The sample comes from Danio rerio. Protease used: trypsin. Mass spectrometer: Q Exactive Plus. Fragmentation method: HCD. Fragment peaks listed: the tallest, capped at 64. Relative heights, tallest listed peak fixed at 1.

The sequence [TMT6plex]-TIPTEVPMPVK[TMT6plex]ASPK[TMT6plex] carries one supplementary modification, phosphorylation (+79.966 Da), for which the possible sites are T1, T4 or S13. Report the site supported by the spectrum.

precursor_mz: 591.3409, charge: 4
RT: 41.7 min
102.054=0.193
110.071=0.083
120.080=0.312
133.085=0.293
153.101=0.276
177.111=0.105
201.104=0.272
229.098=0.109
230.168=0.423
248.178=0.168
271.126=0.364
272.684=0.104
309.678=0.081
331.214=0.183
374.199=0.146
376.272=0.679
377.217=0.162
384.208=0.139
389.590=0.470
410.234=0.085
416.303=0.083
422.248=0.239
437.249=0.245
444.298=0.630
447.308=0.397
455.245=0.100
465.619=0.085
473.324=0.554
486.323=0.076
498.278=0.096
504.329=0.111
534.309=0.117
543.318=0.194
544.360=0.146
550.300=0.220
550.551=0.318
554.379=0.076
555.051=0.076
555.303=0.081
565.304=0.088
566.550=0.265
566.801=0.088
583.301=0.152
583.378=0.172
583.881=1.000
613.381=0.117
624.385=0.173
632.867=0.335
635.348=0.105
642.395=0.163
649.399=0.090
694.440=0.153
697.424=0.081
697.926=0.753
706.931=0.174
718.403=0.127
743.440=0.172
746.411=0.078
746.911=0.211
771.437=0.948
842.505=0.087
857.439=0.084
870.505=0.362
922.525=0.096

Result: site S13, [TMT6plex]-TIPTEVPMPVK[TMT6plex]AS[Phospho]PK[TMT6plex]. y7^2 at 632.867, b5 at 771.437 and b6 at 870.505 will fit S13 but will not fit T4. With the modification on S13 there is a fit to b2 at 444.298, b5 at 771.437 and b6 at 870.505; with it on T1 there is not.

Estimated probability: 0.98
What each peak is: 102.054 [Imm-E]; 201.104 [PM-CO internal]; 229.098 [PM internal]; 230.168 [whole tag]; 331.214 [b1]; 376.272 [y1]; 416.303 [a2]; 422.248 [y7^3]; 444.298 [b2]; 473.324 [y2]; 498.278 [y9^3]; 554.379 [PVK[TMT6plex] internal]; 583.881 [y7-H3PO4^2]; 613.381 [y4-H3PO4]; 624.385 [b4-H2O]; 632.867 [y7^2]; 642.395 [b4]; 649.399 [y8-H3PO4^2]; 697.926 [y9-H3PO4^2]; 743.440 [a5]; 746.911 [y9^2]; 771.437 [b5]; 842.505 [a6]; 870.505 [b6]